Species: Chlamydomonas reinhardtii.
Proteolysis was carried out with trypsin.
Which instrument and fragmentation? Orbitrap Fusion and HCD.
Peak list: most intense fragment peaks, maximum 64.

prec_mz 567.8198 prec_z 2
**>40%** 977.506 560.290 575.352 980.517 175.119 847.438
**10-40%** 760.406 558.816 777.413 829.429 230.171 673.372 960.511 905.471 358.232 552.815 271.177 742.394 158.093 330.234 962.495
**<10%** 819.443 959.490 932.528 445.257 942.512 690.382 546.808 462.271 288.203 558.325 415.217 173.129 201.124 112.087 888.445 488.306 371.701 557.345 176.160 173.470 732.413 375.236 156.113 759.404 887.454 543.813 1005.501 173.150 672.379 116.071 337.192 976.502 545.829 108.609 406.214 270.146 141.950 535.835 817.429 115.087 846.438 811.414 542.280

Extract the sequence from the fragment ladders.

The uncharged mass of the precursor at m/z 567.8198 (2+) is 1133.625 Da.

We read the y series from the C-terminus, starting from water plus a proton (19.018):
y1 175.119: +156.101 = R
y2 288.203: +113.084 = L/I
y3 375.236: +87.033 = S
y4 462.271: +87.035 = S
y5 575.352: +113.081 = L/I
y6 690.382: +115.030 = D
y7 777.413: +87.031 = S
From the final y ion to the full peptide (MH+): 357.22 = Q with the terminal +229.16

The b-ion series, read from the N-terminus, with a start of 1.007 (one proton):
b1 358.232: +357.225 = Q with the terminal +229.16
b2 445.257: +87.025 = S
b3 560.290: +115.033 = D
b4 673.372: +113.082 = L/I
b5 760.406: +87.034 = S
b6 847.438: +87.032 = S
Difference between MH+ less water and the last b ion: 269.18 = a mass that would fit L/I + R

The match is (tmt)-QSDLSSLR (calculated mass 1133.624 Da). The masses do not tell L from I, so that choice is not read from the ladders.

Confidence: 0.99
Fragment annotation:
* 112.087 = Imm-R-17
* 158.093 = y1-17
* 173.129 = int LS-28
* 175.119 = y1
* 201.124 = int LS
* 230.171 = whole tag
* 271.177 = y2-17
* 288.203 = y2
* 330.234 = a1
* 358.232 = b1
* 375.236 = y3
* 445.257 = b2
* 462.271 = y4
* 542.280 = b3-18
* 557.345 = y5-18
* 558.325 = y5-17
* 558.816 = parent-18^2
* 560.290 = b3
* 575.352 = y5
* 673.372 = b4
* 690.382 = y6
* 732.413 = a5
* 742.394 = b5-18
* 759.404 = y7-18
* 760.406 = b5
* 777.413 = y7
* 819.443 = a6
* 829.429 = b6-18
* 847.438 = b6
* 942.512 = b7-18